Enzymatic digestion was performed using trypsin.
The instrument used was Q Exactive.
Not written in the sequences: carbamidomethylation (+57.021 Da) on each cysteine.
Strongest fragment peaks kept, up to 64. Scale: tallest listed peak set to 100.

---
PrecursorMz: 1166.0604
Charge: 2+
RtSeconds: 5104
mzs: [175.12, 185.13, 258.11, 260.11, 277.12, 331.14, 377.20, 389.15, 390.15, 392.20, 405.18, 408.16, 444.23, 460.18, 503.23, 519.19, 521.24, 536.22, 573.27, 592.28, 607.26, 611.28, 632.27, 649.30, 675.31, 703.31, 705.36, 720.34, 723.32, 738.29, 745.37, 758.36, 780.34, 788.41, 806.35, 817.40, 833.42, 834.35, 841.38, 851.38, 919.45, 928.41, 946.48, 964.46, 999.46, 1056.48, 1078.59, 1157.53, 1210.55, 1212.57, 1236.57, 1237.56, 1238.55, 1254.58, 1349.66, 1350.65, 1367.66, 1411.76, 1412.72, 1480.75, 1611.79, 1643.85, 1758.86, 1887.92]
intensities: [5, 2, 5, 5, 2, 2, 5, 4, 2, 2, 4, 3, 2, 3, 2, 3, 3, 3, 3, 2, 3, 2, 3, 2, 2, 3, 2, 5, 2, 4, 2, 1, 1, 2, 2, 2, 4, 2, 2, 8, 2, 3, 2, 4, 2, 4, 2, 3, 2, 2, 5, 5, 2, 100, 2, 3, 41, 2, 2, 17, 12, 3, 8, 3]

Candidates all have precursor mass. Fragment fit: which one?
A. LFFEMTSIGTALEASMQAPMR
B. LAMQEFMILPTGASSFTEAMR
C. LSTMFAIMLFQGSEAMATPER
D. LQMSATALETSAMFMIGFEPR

Answer: B, LAMQEFMILPTGASSFTEAMR.

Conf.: confident, 99%
Fragment annotation: 175.12 = y1, 185.13 = b2, 258.11 = QE internal, 260.11 = MQ internal, 277.12 = EF internal, 331.14 = AMQ internal, 377.20 = y3, 389.15 = MQE internal, 390.15 = EFM-H2O internal, 392.20 = FMI internal, 405.18 = QEF internal, 408.16 = EFM internal, 444.23 = b4, 460.18 = AMQE internal, 521.24 = EFMI internal, 536.22 = MQEF internal, 573.27 = b5, 703.31 = b6-NH3, 720.34 = b6, 834.35 = b7-NH3, 841.38 = y7, 851.38 = b7, 928.41 = y8, 964.46 = b8, 999.46 = y9, 1056.48 = y10, 1157.53 = y11, 1236.57 = y12-H2O, 1237.56 = y12-NH3, 1254.58 = y12, 1349.66 = y13-H2O, 1350.65 = y13-NH3, 1367.66 = y13, 1480.75 = y14, 1611.79 = y15, 1758.86 = y16, 1887.92 = y17